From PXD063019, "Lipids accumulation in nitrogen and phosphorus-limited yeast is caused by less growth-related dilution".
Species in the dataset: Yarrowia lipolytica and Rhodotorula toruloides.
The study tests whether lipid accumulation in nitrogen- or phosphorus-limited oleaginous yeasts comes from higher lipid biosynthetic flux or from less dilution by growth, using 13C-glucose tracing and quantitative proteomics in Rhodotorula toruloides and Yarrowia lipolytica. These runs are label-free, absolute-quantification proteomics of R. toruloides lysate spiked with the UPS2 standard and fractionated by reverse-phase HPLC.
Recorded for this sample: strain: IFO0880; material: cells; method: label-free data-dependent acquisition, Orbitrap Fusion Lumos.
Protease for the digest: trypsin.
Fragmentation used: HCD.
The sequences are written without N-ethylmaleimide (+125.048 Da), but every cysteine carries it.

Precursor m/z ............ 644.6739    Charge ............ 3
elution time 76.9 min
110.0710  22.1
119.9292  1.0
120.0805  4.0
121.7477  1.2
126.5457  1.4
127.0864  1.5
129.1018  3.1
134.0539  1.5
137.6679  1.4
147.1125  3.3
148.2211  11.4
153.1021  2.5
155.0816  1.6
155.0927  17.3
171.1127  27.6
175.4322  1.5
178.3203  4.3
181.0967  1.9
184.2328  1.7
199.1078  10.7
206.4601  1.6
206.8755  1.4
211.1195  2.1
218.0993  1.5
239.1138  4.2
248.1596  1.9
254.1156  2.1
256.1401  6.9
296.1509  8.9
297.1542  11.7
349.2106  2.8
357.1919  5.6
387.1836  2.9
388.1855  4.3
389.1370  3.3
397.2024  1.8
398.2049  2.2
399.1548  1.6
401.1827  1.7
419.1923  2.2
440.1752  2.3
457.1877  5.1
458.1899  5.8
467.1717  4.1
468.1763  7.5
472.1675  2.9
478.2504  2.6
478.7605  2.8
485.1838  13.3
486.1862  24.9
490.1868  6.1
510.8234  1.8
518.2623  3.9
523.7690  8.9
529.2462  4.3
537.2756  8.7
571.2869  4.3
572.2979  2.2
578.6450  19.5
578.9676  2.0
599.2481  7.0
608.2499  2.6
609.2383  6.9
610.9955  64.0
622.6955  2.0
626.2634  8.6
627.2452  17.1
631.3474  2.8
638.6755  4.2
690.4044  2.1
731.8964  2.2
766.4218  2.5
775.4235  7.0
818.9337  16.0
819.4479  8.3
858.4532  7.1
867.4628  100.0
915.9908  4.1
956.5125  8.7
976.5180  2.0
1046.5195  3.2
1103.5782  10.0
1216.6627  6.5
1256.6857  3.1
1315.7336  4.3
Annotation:
mz,ion
110.07,Imm-H
120.08,Imm-F
129.10,y1-H2O+
147.11,y1+
171.11,a2+
181.10,b2-H2O+
199.11,b2+
248.16,y2+
349.21,y3+
419.19,int(PSSF)
478.25,y4+
478.76,y8++
518.26,int(PSSFV)
578.65,y15+++
611.00,y16+++
631.35,int(PSSFVI)
638.68,p-H2O+++
690.40,y6+
731.90,y12++
766.42,y13-H2O++
775.42,y13++
818.93,y14++
819.45,y7+
858.45,y15-H2O++
867.46,y15++
915.99,y16++
956.51,y8+
976.52,b9+
1103.58,y9+
1216.66,y10+
1315.73,y11+
Hits:
1. TPPSSFVIFHEVIETTK (0.99)
Formula: C90H138N20O27 | Theoretical neutral mass: 1931.0040 Da | Mass error: -2.2 ppm | Share of listed intensity explained: 57% | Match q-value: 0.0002 | Order not shown by the fragments: V12-I13